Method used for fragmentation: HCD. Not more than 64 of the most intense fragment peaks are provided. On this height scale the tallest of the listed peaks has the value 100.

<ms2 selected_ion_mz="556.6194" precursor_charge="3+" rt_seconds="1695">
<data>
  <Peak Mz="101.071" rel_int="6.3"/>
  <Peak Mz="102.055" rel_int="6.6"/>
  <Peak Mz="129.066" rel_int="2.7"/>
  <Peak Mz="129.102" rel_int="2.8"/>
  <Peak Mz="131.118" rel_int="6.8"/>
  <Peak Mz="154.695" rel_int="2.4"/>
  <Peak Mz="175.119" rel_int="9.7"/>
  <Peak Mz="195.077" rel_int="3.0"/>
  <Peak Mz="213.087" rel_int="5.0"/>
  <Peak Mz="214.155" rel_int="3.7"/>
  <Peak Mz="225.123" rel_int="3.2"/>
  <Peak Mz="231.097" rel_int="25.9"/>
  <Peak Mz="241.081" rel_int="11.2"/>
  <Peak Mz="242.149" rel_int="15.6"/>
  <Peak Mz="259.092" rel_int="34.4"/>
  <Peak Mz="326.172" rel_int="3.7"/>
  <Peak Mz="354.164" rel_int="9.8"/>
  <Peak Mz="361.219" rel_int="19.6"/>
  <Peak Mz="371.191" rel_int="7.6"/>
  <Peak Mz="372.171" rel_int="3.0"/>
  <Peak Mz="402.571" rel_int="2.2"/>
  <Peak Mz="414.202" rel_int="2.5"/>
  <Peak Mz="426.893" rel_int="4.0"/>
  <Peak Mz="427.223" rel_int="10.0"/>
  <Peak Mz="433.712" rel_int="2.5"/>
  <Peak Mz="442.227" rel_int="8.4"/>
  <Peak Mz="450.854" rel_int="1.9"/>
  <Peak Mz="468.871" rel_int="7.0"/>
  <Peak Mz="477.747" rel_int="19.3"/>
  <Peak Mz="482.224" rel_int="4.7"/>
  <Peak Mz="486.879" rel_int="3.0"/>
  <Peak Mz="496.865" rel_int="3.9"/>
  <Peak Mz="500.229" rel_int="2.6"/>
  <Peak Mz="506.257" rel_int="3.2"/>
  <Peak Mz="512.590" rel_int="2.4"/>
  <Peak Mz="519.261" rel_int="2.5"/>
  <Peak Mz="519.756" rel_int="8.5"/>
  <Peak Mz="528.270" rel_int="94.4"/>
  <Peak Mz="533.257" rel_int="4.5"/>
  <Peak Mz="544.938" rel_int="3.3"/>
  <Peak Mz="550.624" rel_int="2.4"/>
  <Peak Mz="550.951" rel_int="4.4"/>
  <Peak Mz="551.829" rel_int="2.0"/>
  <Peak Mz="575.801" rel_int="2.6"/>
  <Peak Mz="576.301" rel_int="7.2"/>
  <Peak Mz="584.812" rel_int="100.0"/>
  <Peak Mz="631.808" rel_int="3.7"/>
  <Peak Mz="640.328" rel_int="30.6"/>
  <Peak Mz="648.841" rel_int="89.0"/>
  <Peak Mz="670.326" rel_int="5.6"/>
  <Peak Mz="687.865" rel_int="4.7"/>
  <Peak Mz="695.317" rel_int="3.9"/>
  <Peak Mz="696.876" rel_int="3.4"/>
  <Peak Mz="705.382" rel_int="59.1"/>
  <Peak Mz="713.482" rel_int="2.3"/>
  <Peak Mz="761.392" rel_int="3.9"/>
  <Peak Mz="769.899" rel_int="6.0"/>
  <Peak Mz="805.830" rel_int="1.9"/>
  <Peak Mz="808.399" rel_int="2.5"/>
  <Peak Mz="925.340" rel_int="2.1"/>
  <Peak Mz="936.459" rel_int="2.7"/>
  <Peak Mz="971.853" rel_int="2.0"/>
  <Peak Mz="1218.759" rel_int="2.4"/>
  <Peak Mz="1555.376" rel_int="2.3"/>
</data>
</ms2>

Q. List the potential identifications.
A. EELQITAGRHGDSVR
Est. probability: 99%
Also possible: nothing close

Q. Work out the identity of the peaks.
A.
y1 175.119
y3 361.219
y6 670.326
y8^2 442.227
y9^2 477.747
y10^2 528.270
y11^2 584.812
y12^2 648.841
y13^2 705.382
y14^2 769.899
b2 259.092
b4 500.229
y8-NH3^2 433.712
y10-H2O^2 519.261
y10-NH3^2 519.756
y11-H2O^2 575.801
y11-NH3^2 576.301
y12-NH3^2 640.328
y13-NH3^2 696.876
y14-NH3^2 761.392
b2-H2O 241.081
b3-H2O 354.164
b4-H2O 482.224
a1 102.055
a2 231.097
internal-AG 129.066
internal-LQ-CO 214.155
internal-LQ 242.149
internal-ELQ 371.191
imm. Q 101.071

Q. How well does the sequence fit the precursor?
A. Calculation gives m/z 556.6202, hence an error of -1.4 ppm.

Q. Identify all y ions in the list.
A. y1, y3, y6, y8, y9, y10, y11, y12, y13 and y14.

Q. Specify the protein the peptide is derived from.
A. Keratin, type II cytoskeletal 1 (KRT1, P04264), residues 378 to 392.